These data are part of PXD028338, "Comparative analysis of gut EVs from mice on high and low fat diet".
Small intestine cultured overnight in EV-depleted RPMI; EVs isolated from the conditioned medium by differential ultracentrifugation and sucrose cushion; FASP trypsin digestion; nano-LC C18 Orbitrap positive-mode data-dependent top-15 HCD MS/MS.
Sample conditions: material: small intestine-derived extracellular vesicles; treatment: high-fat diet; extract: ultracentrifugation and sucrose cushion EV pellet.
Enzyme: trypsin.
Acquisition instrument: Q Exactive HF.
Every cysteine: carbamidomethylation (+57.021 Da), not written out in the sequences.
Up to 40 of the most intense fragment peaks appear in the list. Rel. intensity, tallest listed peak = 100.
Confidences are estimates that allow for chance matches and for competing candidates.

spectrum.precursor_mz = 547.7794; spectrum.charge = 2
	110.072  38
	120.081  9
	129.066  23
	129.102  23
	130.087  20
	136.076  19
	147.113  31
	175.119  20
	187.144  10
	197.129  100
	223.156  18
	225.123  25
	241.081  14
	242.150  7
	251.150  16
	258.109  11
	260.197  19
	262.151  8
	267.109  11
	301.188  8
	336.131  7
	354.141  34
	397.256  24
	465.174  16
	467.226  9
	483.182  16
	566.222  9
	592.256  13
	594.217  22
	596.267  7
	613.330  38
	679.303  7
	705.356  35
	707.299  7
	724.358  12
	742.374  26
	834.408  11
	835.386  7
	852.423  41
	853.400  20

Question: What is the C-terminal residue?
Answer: Lysine (K)

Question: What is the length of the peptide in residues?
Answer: 9 residues.

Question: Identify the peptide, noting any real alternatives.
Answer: (pyro)-QIQESEHIK [confident]

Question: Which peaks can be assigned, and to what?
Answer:
110.072	immonium H
129.102	y(1)-H2O+
130.087	y(1)-NH3+
147.113	y(1)+
197.129	a(2)+
223.156	internal HI-CO
225.123	b(2)+
242.150	internal IQ
251.150	internal HI
258.109	internal QE
260.197	y(2)+
267.109	internal EH
336.131	internal SEH-H2O
354.141	internal SEH
397.256	y(3)+
467.226	internal SEHI
483.182	internal ESEH
613.330	y(5)+
724.358	y(6)-H2O+
742.374	y(6)+
852.423	y(7)-H2O+
853.400	y(7)-NH3+

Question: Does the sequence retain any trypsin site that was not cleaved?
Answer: No missed sites.

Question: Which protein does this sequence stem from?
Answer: Myosin light chain kinase, smooth muscle (Mylk, Q6PDN3), residues 1299 to 1307.

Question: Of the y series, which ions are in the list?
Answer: y1, y2, y3, y5 and y6.